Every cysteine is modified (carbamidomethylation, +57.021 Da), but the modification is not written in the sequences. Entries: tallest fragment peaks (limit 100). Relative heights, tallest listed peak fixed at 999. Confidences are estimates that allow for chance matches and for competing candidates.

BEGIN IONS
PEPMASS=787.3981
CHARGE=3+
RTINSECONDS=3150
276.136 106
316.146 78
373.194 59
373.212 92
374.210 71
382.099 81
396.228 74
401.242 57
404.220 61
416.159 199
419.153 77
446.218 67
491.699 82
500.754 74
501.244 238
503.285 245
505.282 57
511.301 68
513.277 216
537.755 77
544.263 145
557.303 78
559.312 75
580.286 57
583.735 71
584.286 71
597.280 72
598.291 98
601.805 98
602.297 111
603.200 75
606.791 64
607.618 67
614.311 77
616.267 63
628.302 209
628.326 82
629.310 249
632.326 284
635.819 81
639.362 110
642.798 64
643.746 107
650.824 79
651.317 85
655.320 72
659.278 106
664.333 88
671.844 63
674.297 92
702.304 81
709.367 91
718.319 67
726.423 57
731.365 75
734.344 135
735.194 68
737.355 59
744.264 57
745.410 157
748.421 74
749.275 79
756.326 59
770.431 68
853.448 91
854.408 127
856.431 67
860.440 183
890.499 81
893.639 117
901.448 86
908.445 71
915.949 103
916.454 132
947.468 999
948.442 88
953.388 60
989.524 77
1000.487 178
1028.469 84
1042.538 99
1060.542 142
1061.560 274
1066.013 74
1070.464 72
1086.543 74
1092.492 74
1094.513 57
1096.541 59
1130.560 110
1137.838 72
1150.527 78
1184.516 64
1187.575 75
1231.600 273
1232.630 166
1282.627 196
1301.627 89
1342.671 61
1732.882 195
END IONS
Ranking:
  LVNWDPQFQTAISDLEVEQK, probability 99%
Mods: none | Formula: C106H162N26O35 | Intensity explained: 41% | Species: Caulobacter vibrioides | Residues the ladder does not order: L1-W4, P6-F8, T10-A11, E18-K20
Ion assignments:
mz,ion
373.212,y6++
404.220,y3+
416.159,internal NWD
501.244,internal PQFQ
503.285,y4+
513.277,b4+
557.303,y10-H2O++
602.297,internal PQFQT
614.311,y5-H2O+
628.302,b5+
632.326,y5+
671.844,y12-H2O++
745.410,y6+
860.440,y7+
915.949,y16-NH3++
916.454,y16-NH3++ isotope
947.468,y8+
1000.487,b8+
1042.538,y9-H2O+
1060.542,y9+
1066.013,y18-NH3++
1232.630,y11+
1282.627,b11-H2O+
1342.671,y12-H2O+
1732.882,y15+

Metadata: The sample under study is from Caulobacter vibrioides NA1000. Sample details: strain: NA1000; medium: PYE. Proteins were digested with trypsin. Measured on timsTOF Pro.